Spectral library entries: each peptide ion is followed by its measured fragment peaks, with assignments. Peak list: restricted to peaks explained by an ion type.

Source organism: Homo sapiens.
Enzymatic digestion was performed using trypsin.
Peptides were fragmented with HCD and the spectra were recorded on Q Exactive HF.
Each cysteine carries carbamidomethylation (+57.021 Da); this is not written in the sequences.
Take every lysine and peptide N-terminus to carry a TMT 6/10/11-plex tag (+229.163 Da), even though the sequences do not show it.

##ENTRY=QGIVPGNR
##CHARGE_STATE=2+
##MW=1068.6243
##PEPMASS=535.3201
No.,Peak m/z,INTENSITY,assignment
1,112.087,68,Imm-R-NH3
2,158.092,96,y_1-NH3
3,175.119,306,y_1
4,230.170,1000,whole tag
5,269.124,90,int(PGN)
6,330.233,103,a_1
7,358.228,115,b_1
8,415.250,206,b_2
9,426.209,303,y_4-NH3
10,443.236,204,y_4
11,500.339,180,a_3
12,528.334,446,b_3
13,599.409,58,a_4
14,627.403,244,b_4
15,712.410,135,y_7
Assignment confidence: 98%

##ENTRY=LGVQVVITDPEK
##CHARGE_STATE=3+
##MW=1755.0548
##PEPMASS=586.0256
No.,Peak m/z,INTENSITY,assignment
1,197.128,26,int(IT-H2O)
2,199.108,39,int(PE-CO)
3,215.139,18,int(IT)
4,227.103,21,int(PE)
5,230.170,254,whole tag
6,301.689,168,y_3^2
7,314.205,87,int(VIT)
8,315.259,27,a_1
9,343.254,60,b_1
10,376.276,389,y_1
11,400.276,166,b_2
12,471.349,70,a_3
13,487.308,41,y_2-H2O
14,499.344,377,b_3
15,505.318,264,y_2
16,599.408,88,a_4
17,602.371,835,y_3
18,627.402,1000,b_4
19,698.476,136,a_5
20,717.398,60,y_4
21,726.471,667,b_5
22,797.545,36,a_6
23,818.445,56,y_5
24,825.539,243,b_6
25,931.529,28,y_6
Assignment confidence: 99%

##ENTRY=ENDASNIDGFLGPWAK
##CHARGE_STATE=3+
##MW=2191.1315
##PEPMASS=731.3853
No.,Peak m/z,INTENSITY,assignment
1,120.081,954,Imm-F
2,155.081,172,int(GP)
3,159.092,237,Imm-W
4,229.118,74,int(ID)
5,230.170,630,whole tag
6,256.144,169,int(PW-CO)
7,284.139,110,int(PW)
8,359.212,94,b_1
9,365.726,120,y_4^2
10,376.276,852,y_1
11,447.313,1000,y_2
12,473.256,84,b_2
13,588.283,763,b_3
14,633.392,452,y_3
15,659.320,427,b_4
16,728.341,151,b_5-H2O
17,746.352,318,b_5
18,787.466,551,y_5
19,832.399,113,a_6
20,842.385,139,b_6-H2O
21,860.394,854,b_6
22,900.549,103,y_6
23,945.487,70,a_7
24,973.479,156,b_7
25,1088.505,220,b_8
26,1145.527,379,b_9
Assignment confidence: 99%

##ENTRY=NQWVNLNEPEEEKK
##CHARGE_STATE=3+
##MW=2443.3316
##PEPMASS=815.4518
No.,Peak m/z,INTENSITY,assignment
1,159.092,108,Imm-W
2,230.170,1000,whole tag
3,344.213,219,b_1
4,376.276,352,y_1
5,444.277,127,a_2
6,472.272,443,b_2
7,609.361,300,y_6^2
8,630.356,227,a_3
9,658.351,453,b_3
10,757.419,273,b_4
11,871.462,346,b_5
12,984.546,112,b_6
13,1098.586,83,b_7
14,1217.715,225,y_6
Assignment confidence: 99%

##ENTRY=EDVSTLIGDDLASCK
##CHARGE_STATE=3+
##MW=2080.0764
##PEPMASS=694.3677
No.,Peak m/z,INTENSITY,assignment
1,173.056,134,int(GD)
2,230.170,861,whole tag
3,288.082,155,int(GDD)
4,359.213,115,b_1
5,376.276,944,y_1
6,401.167,155,int(IGDD)
7,474.240,702,b_2
8,536.307,479,y_2
9,573.309,345,b_3
10,623.339,986,y_3
11,642.330,223,b_4-H2O
12,660.341,361,b_4
13,676.365,94,y_4-H2O
14,733.393,164,a_5
15,743.377,1000,b_5-H2O
16,761.388,982,b_5
17,846.478,197,a_6
18,856.461,367,b_6-H2O
19,874.472,736,b_6
20,987.557,107,b_7
21,1094.534,89,y_8
22,1274.632,154,b_10
Assignment confidence: 99%

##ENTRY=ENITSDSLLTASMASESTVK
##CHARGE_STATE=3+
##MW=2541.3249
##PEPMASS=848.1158
No.,Peak m/z,INTENSITY,assignment
1,230.170,1000,whole tag
2,376.276,942,y_1
3,473.256,96,b_2
4,475.344,237,y_2
5,576.393,161,y_3
6,586.340,228,b_3
7,663.424,227,y_4
8,687.387,199,b_4
9,879.501,147,y_6
10,889.446,287,b_6
11,950.535,103,y_7
12,958.468,407,b_7-H2O
13,976.478,405,b_7
14,1061.567,93,a_8
15,1071.556,101,b_8-H2O
16,1089.563,314,b_8
17,1202.644,91,b_9
Assignment confidence: 99%